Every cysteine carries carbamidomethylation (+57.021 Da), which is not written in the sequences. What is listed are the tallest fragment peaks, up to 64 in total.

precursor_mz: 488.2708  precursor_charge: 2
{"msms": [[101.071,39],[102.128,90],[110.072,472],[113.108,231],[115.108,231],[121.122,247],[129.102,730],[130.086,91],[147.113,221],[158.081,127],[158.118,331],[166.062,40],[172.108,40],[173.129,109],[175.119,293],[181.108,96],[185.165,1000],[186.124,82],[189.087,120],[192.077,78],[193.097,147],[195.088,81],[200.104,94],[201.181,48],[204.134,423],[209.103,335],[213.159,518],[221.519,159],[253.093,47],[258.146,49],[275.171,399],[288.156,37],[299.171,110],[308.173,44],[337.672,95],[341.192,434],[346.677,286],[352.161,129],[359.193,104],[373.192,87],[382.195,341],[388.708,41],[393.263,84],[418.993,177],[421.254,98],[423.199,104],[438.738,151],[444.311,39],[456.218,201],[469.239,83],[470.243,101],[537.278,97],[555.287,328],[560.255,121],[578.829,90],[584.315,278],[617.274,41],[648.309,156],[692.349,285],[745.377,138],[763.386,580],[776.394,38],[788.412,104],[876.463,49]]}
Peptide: IVAHVDHGK (strong); VIAHVDHGK (very weak)
Two adjacent residues could be the other way round.
Modified residues: none
Chemical formula: C43H70N14O12
Precursor mass error: -2.8 ppm
Intensity explained: 62%
Protein's organism: Homo sapiens
Residues the ladder does not order: I1-V2
Fragment annotation under the best match:
| m/z | ion |
|---|---|
| 110.07 | imm(H) |
| 129.10 | y1-18 |
| 130.09 | y1-17 |
| 147.11 | y1 |
| 181.11 | internal AH-28 |
| 185.17 | a2 |
| 186.12 | y2-18 |
| 195.09 | internal HG |
| 204.13 | y2 |
| 209.10 | internal AH |
| 213.16 | b2 |
| 253.09 | internal DH |
| 308.17 | internal VAH |
| 337.67 | y6-18^2 |
| 341.19 | y3 |
| 346.68 | y6^2 |
| 352.16 | internal HVD |
| 373.19 | y7-18^2 |
| 382.20 | y7^2 |
| 393.26 | a4 |
| 421.25 | b4 |
| 423.20 | internal AHVD |
| 456.22 | y4 |
| 537.28 | y5-18 |
| 555.29 | y5 |
| 692.35 | y6 |
| 745.38 | y7-18 |
| 763.39 | y7 |

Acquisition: The sample was taken from Homo sapiens. Sample conditions: material: liver tissue; method: LC-MS/MS, Q Exactive HF. MS/MS fragmentation: HCD.